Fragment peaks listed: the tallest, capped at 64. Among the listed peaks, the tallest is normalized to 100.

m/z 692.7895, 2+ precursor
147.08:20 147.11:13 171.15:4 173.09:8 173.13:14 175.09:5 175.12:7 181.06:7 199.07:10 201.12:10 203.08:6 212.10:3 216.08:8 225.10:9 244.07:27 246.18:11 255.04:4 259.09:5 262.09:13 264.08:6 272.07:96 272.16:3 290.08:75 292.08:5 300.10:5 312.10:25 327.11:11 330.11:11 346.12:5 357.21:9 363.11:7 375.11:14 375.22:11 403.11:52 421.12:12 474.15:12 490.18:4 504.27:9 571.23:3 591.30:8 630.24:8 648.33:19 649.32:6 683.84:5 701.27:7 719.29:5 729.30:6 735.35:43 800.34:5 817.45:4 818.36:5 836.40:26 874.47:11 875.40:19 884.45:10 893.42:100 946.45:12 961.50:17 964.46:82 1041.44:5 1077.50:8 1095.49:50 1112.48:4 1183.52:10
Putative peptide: EC[Carbamidomethyl]MAGTSGSEEVK - 99%
Modified residues: carbamidomethylation on C2
Elemental formula: C53H89N15O24S2
Monoisotopic mass: 1383.5646 Da
Error: -0.1 ppm
Bond coverage: 10 of 12
Protein: Kinectin (KTN1, Q86UP2)
Location: 1104-1116
Observed mass: 1383.564 Da
Order taken from the database: E1-C2, S7-G8
What each peak is:
147.11 y1
175.09 internal MA-CO
203.08 internal MA
246.18 y2
259.09 internal EE
262.09 a2
264.08 internal C[Carbamidomethyl]M-CO
272.07 b2-H2O
290.08 b2
292.08 internal C[Carbamidomethyl]M
346.12 internal SEE
357.21 y3-H2O
363.11 internal C[Carbamidomethyl]MA
375.22 y3
403.11 b3-H2O
421.12 b3
474.15 b4-H2O
504.27 y4
591.30 y5
735.35 y7
836.40 y8
875.40 y9-H2O
893.42 y9
946.45 y10-H2O
964.46 y10
1095.49 y11

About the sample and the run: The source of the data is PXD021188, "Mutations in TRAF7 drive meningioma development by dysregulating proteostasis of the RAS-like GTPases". The biological material was derived from Homo sapiens. Recorded for this sample: material: primary meningeal cells; extract: tryptic digest, total proteome. Digestion enzyme: trypsin. The data come from Q Exactive HF.